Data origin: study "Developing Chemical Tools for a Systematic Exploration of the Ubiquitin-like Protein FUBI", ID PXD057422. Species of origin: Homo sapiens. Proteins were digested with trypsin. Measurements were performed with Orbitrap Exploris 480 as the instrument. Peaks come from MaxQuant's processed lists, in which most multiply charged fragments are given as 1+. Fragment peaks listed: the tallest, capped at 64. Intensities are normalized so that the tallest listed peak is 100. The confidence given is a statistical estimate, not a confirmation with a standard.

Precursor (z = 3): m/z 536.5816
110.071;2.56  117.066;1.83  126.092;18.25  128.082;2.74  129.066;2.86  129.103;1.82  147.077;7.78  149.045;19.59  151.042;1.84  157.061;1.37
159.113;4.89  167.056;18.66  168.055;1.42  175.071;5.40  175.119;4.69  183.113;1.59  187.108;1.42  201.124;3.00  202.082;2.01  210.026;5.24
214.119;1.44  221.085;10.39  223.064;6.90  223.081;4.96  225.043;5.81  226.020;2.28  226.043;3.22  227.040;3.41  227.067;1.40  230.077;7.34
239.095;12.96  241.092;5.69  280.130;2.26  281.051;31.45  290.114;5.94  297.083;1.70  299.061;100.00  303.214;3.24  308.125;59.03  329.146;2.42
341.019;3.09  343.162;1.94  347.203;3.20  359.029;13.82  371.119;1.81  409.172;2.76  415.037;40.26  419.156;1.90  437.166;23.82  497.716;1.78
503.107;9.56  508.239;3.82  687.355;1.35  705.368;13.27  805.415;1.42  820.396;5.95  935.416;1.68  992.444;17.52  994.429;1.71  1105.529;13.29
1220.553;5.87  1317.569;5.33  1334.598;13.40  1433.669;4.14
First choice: no reliable match
Neutral mass: 1606.723 Da